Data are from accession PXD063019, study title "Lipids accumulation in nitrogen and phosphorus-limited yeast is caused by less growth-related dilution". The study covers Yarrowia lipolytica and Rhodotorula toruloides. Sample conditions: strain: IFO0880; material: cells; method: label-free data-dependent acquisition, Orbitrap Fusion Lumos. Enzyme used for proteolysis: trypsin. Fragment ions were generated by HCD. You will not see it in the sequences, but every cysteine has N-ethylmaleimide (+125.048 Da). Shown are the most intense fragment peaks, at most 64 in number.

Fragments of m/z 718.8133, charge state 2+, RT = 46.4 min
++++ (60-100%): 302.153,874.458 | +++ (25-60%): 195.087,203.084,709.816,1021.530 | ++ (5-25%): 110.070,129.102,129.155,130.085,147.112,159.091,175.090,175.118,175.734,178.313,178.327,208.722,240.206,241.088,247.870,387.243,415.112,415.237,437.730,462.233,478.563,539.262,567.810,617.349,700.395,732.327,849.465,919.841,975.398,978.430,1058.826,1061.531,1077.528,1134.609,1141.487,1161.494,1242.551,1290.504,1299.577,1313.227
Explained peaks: 147.112 = y1 +K | 462.233 = y3 +WE | 978.430 = y8 | 1141.487 = y9 +Y | 1242.551 = y10 +T | 1299.577 = y11 +G | 195.087 = b2 +HG | 975.398 = b9 | 1161.494 = b10 +W | 1290.504 = b11 +E | 129.102 = y1-H2O | 130.085 = y1-NH3 | 709.816 = precursor-H2O++ | 110.070 = imm(H) | 159.091 = imm(W)
Sequence: HGTYSWGADWEK (confidence 99%)
Chemical formula: C66H85N17O20; Cleavages seen: 7 of 11; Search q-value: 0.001; Precursor neutral mass: 1435.612 Da; Residues whose order the peaks leave open: S5-D9